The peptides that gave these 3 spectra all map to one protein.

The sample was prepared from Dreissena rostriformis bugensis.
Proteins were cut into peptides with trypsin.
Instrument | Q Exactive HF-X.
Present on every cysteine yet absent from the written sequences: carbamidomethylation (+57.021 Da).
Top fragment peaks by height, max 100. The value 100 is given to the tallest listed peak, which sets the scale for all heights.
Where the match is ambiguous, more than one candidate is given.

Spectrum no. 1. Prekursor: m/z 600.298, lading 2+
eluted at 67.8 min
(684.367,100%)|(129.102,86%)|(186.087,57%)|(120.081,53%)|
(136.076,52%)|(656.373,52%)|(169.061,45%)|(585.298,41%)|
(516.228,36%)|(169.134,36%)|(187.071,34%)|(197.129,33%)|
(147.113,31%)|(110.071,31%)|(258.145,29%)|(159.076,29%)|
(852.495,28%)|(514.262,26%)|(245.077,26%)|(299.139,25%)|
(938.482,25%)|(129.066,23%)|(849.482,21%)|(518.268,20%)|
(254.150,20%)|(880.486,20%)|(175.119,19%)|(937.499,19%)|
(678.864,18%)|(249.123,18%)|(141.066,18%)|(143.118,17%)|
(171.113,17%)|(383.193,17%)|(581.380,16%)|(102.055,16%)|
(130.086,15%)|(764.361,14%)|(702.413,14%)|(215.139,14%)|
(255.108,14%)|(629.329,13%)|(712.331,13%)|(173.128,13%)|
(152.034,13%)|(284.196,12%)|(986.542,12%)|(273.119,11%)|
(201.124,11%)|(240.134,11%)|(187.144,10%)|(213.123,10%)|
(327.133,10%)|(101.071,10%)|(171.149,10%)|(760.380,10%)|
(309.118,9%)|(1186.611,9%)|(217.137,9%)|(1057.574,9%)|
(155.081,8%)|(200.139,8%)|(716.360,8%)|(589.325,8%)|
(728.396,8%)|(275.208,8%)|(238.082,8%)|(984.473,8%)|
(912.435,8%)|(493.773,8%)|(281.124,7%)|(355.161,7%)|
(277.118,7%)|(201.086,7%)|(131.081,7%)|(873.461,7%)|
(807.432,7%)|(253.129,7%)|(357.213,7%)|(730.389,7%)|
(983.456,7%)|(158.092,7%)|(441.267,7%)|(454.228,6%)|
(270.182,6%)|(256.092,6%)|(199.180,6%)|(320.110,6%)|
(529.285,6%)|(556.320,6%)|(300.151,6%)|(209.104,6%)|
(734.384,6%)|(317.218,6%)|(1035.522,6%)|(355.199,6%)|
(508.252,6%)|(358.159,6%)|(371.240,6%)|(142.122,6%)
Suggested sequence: RLEDAVPVGED
Estimated probability: 99%
What each peak is:
imm(E): 102.055
y2-H2O: 245.077
y3: 320.110
a3: 371.240
b4: 514.262
y5: 516.228
b5: 585.298
a6: 656.373
b6: 684.367
a8: 852.495
b8: 880.486
b9: 937.499
Likely interfering peptide: GQSAVVAEAHFLENAKK (3+, m/z 600.32): y1 147.113, b2 186.087, b3 273.119, y2 275.208, y5 589.325, y6 702.413, y7 849.482, y8 986.542, y9 1057.574, y10 1186.611

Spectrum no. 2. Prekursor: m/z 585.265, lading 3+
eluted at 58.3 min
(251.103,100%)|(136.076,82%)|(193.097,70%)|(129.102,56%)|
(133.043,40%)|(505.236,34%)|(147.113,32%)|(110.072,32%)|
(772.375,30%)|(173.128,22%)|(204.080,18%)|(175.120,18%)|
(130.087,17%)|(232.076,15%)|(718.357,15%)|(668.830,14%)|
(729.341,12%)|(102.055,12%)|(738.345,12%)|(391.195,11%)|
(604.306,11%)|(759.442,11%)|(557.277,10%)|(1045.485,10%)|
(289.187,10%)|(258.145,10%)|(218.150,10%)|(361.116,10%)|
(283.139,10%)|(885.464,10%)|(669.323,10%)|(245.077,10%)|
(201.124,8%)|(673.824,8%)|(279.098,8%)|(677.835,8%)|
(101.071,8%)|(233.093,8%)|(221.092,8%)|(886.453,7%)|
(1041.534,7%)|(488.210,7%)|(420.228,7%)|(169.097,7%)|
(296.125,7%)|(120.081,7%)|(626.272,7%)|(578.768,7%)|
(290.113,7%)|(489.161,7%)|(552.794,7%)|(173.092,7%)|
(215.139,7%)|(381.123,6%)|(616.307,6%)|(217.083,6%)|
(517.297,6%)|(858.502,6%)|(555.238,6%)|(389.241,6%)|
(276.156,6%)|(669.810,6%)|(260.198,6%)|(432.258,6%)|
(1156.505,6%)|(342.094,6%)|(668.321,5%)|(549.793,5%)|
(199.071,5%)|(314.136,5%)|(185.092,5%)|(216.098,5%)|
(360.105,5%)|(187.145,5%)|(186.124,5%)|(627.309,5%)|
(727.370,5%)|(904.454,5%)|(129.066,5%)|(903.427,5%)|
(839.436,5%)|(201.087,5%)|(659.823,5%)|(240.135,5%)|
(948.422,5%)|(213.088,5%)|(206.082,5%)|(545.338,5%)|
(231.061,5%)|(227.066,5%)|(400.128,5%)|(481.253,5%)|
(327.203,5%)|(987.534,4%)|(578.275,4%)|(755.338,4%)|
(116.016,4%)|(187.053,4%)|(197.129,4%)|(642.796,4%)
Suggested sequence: DYEDDEEVNKQLEK
Estimated probability: 99%
What each peak is:
imm(Q): 101.071
imm(E): 102.055
y1-H2O: 129.102
y1-NH3: 130.087
imm(Y): 136.076
y1: 147.113
a2: 251.103
y2-H2O: 258.145
y2: 276.156
b2: 279.098
internal-EDD-H2O: 342.094
internal-EDD: 360.105
y3: 389.241
y4: 517.297
y9-H2O^2: 549.793
y10^2: 616.307
y11^2: 673.824
y12-H2O^2: 729.341
y12^2: 738.345
y6: 759.442
y7: 858.502
y8: 987.534

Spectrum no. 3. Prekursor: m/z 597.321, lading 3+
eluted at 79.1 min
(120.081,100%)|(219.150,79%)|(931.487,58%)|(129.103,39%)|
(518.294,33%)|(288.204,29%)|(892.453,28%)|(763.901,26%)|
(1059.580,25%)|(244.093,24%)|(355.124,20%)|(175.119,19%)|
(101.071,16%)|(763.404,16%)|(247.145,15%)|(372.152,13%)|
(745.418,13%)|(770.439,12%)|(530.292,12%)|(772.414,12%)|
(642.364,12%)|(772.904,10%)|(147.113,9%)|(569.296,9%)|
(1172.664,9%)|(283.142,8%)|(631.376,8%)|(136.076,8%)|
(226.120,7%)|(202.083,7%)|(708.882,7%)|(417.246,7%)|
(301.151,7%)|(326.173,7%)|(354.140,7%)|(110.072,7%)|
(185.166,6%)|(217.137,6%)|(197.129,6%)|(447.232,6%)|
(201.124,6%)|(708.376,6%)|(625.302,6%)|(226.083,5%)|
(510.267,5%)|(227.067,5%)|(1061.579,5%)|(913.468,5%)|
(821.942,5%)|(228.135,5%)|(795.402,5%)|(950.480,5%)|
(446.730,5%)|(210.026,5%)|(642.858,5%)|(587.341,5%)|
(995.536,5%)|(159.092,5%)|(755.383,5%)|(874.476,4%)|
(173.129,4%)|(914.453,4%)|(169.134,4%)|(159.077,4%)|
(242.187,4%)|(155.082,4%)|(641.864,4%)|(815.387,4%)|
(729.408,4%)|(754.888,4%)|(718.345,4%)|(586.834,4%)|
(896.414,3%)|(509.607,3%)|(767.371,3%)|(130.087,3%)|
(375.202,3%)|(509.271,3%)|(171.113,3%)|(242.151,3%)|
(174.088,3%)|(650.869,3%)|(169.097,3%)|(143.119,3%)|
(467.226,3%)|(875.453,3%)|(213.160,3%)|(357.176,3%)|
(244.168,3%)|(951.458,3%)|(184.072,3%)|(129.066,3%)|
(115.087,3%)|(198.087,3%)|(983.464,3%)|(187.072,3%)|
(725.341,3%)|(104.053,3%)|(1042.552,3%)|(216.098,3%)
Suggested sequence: FVQDQLKGENITELR
Estimated probability: 99%
What each peak is:
imm(Q): 101.071
imm(F): 120.081
internal-GE-CO: 159.077
y1: 175.119
internal-GE: 187.072
internal-QD-CO: 216.098
a2: 219.150
internal-VQ: 228.135
internal-QL: 242.151
internal-LK: 242.187
internal-QD: 244.093
b2: 247.145
y2: 288.204
internal-DQL: 357.176
internal-QDQ: 372.152
b3: 375.202
y3: 417.246
y4: 518.294
y9^2: 530.292
y10^2: 586.834
y10^2 isotope: 587.341
y5: 631.376
y11-H2O^2: 641.864
y11^2: 650.869
y12^2: 708.376
y12^2 isotope: 708.882
y6: 745.418
y13-H2O^2: 763.404
y13-NH3^2: 763.901
y13^2: 772.414
y14^2: 821.942
y7: 874.476
y8-H2O: 913.468
y8-NH3: 914.453
y8: 931.487
y9-NH3: 1042.552
y9: 1059.580
y10: 1172.664

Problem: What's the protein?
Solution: Trafficking protein particle complex subunit (DPMN_053925, A0A9D4CNR9, Dreissena polymorpha).

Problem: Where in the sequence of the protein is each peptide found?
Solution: DYEDDEEVNKQLEK (33-46), FVQDQLKGENITELR (150-164), RLEDAVPVGED (170-180).

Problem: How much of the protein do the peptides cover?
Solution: 22% coverage, from 40 of 180 residues.